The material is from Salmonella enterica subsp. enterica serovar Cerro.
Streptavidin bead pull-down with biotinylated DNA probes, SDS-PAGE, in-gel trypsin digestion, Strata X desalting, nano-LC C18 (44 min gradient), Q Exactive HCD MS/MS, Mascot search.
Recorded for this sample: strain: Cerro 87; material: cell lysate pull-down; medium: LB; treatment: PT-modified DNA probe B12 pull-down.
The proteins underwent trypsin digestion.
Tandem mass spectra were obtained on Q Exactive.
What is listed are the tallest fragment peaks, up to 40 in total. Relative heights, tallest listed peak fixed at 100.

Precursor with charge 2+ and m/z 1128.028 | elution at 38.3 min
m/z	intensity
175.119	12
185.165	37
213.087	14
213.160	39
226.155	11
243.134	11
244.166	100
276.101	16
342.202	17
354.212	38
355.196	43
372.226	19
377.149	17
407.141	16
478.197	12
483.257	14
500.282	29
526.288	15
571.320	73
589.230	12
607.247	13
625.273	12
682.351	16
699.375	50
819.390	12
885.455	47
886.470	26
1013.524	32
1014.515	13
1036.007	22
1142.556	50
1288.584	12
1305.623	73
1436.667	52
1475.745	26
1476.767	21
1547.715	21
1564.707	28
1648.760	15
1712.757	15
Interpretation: VLETTM(ox)QMYEQWQAQQPK
How sure: confident
Alternative assignments: -
Modifications: oxidation on M6 | Calculated monoisotopic mass: 2254.0398 Da | Matched intensity: 83% | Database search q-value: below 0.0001 | Measured neutral mass: 2254.041 Da | Order taken from the database: V1-L2, T4-M6, P17-K18
Fragment assignments:
  185.165 a2
  213.160 b2
  226.155 y2-H2O
  243.134 int. LE
  244.166 y2
  276.101 int. M(ox)Q
  342.202 b3
  354.212 y3-H2O
  355.196 y3-NH3
  372.226 y3
  377.149 int. TM(ox)Q
  407.141 int. M(ox)QM
  478.197 int. TTM(ox)Q
  483.257 y4-NH3
  500.282 y4
  526.288 b5-H2O
  571.320 y5
  607.247 int. YEQW
  682.351 y6-NH3
  699.375 y6
  819.390 b7
  885.455 y7
  1013.524 y8
  1142.556 y9
  1288.584 y10-NH3
  1305.623 y10
  1436.667 y11
  1547.715 y12-NH3
  1564.707 y12